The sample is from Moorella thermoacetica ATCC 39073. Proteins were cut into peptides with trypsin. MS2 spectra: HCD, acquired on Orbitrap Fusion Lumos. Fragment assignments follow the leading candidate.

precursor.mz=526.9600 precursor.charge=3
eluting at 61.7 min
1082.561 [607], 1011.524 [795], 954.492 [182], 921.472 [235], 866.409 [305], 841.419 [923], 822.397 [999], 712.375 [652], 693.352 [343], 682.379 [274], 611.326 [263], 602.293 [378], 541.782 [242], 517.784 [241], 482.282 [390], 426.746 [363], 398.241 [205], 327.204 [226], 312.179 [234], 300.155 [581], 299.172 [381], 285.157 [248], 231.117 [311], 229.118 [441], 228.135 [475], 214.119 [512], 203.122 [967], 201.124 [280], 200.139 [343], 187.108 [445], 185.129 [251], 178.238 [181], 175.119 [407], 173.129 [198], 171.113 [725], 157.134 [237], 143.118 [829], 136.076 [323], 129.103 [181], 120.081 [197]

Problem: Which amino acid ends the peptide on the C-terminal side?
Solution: Arginine (R).

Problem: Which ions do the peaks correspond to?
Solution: 175.119: y1 +R, 312.179: y2 +H, 482.282: y4 +AV, 611.326: y5 +E, 712.375: y6 +T, 841.419: y7 +E, 1011.524: y9 +GI, 1082.561: y10 +A, 541.782: y10^2, 171.113: b2 +VA, 143.118: a2, 285.157: int(AVN), 299.172: int(NLA), 300.155: int(GIE), 327.204: int(VNL), 398.241: int(AVNL)

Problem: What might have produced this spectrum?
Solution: VAVNLAGIETEAVHR
Conf.: firm

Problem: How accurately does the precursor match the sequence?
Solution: The calculated m/z is 526.9581, so the error is +3.6 ppm.

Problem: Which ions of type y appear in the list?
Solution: y1, y2, y4, y5, y6, y7, y9 and y10.

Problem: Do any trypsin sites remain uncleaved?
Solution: No, none.

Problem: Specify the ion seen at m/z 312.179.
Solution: m/z 312.179 represents y2, namely the last 2 residues (HR), charge 1+.